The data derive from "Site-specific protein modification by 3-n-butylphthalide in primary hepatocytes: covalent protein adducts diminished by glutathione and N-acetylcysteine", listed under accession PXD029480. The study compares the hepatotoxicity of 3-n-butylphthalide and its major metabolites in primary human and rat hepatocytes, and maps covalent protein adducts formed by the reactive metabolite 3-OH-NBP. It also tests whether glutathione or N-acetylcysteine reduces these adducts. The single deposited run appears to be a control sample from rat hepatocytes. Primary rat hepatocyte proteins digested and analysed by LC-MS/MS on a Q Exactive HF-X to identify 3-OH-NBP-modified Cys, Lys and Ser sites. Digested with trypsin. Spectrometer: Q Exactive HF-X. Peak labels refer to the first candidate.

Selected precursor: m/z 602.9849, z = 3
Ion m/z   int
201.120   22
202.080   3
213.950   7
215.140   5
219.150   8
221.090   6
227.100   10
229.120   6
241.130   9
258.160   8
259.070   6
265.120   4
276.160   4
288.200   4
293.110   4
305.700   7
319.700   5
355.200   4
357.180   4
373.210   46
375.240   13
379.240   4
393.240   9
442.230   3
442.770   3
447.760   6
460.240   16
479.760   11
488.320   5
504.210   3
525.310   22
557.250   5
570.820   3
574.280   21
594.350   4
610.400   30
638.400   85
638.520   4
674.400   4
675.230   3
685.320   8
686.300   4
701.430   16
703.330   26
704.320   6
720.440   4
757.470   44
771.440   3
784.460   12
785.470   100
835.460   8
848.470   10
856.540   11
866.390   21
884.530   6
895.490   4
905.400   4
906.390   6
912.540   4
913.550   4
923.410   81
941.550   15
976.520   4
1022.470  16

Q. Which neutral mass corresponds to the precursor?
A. In daltons, 1805.933, from (m/z − 1.00728) × 3.

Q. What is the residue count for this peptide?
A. Peptide length = 16 residues.

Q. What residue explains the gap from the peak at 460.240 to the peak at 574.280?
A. The separation is 114.040, consistent with asparagine (N) at residue mass 114.043.

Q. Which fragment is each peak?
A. {"y2": 276.160, "y3": 373.210, "y4": 460.240, "y5": 574.280, "y6": 703.330, "y7": 866.390, "y8": 923.410, "y9": 1022.470, "b2": 258.160, "b5": 525.310, "b6": 638.400, "b6²⁺": 319.700, "b7": 785.470, "b7²⁺": 393.240, "b8": 884.530, "b8²⁺": 442.770, "b9": 941.550, "y3-H2O": 355.200, "y4-H2O": 442.230, "y5-NH3": 557.250, "y6-H2O": 685.320, "y6-NH3": 686.300, "y8-H2O": 905.400, "y8-NH3": 906.390, "b2-NH3": 241.130, "a6": 610.400, "a7": 757.470, "a8": 856.540, "int. NS": 202.080, "int. GY": 221.090}

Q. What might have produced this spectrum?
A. TRPLGLFVGYENSPEK
How sure: 99%
Alternatives: -

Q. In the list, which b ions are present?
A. b2, b5, b6, b7, b8 and b9.

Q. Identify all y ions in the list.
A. y2, y3, y4, y5, y6, y7, y8 and y9.